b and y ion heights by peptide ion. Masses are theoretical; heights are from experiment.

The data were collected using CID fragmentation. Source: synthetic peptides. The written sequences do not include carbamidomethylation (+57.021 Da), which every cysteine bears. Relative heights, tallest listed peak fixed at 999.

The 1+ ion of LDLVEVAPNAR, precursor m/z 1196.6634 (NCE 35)
342.202 1 b3
360.199 1 y3
441.271 6 b4
457.252 27 y4
528.289 20 y5
570.313 5 b5
627.357 116 y6
669.382 6 b6
740.419 6 b7
756.400 7 y7
837.472 1 b8
855.468 13 y8
951.515 24 b9
968.552 999 y9
1022.552 6 b10
1083.579 10 y10

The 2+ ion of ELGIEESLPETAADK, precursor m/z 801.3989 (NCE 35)
243.134 7 b2
262.140 13 y2
300.155 36 b3
333.177 35 y3
366.182 5 y7^2+
404.214 34 y4
413.239 33 b4
422.724 1 y8^2+
466.240 1 y9^2+
505.262 64 y5
542.282 50 b5
595.283 38 y11^2+
634.304 25 y6
651.825 12 y12^2+
671.325 79 b6
680.336 313 y13^2+
731.357 999 y7
758.357 92 b7
844.441 246 y8
871.441 185 b8
931.473 234 y9
968.494 10 b9
1060.516 256 y10
1097.536 17 b10
1189.558 330 y11
1198.584 14 b11
1269.621 20 b12
1302.642 8 y12
1340.658 16 b13
1359.664 43 y13
1455.685 25 b14

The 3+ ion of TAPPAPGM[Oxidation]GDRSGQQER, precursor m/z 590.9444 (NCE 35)
173.092 21 b2
175.119 1 y1
270.145 35 b3
304.162 3 y2
430.720 36 y7^2+
438.235 22 b5
488.234 1 y8^2+
516.745 4 y9^2+
560.279 18 y4
617.300 1 y5
618.773 2 y11^2+
667.299 95 y12^2+
670.307 3 b14^2+
702.818 8 y13^2+
704.332 2 y6
734.336 4 b15^2+
739.344 12 b8
751.344 549 y14^2+
799.871 999 y15^2+
835.389 4 y16^2+
860.433 3 y7
911.393 3 b10
1032.482 1 y9
1067.494 1 b11

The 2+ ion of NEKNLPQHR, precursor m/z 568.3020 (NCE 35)
175.119 81 y1
244.093 62 b2
269.148 16 y4^2+
300.161 6 b5^2+
312.178 51 y2
348.687 13 b6^2+
372.188 92 b3
440.236 93 y3
446.759 536 y7^2+
481.246 21 b8^2+
486.231 112 b4
511.281 198 y8^2+
537.289 999 y4
599.315 197 b5
650.373 272 y5
696.367 43 b6
764.416 448 y6
824.426 30 b7
892.511 90 y7
961.485 153 b8
1021.554 3 y8

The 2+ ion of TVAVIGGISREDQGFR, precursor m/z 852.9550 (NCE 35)
272.160 30 b3
322.187 6 y2
371.229 21 b4
379.209 15 y3
484.313 6 b5
497.739 5 y8^2+
507.267 540 y4
541.334 2 b6
542.311 3 b11^2+
554.281 5 y9^2+
582.791 16 y10^2+
598.356 7 b7
611.302 18 y11^2+
622.294 70 y5
667.844 23 y12^2+
692.365 3 b14^2+
711.440 8 b8
717.378 20 y13^2+
751.337 32 y6
752.897 41 y14^2+
765.899 4 b15^2+
798.472 9 b9
802.431 12 y15^2+
907.438 4 y7
954.573 27 b10
994.470 8 y8
1083.616 64 b11
1107.554 3 y9
1164.576 8 y10
1198.643 999 b12
1221.597 18 y11
1326.701 29 b13
1334.681 12 y12
1383.723 11 b14
1433.750 3 y13
1504.787 5 y14
1530.791 51 b15

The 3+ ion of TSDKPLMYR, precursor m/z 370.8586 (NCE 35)
175.119 41 y1
189.087 123 b2
235.115 31 y3^2+
265.134 11 b5^2+
291.657 12 y4^2+
304.114 16 b3
321.676 46 b6^2+
338.182 156 y2
340.183 264 y5^2+
387.197 34 b7^2+
404.231 78 y6^2+
432.209 8 b4
461.744 728 y7^2+
468.728 13 b8^2+
469.223 134 y3
505.260 999 y8^2+
529.262 3 b5
582.307 15 y4
642.346 29 b6
679.360 97 y5
773.386 2 b7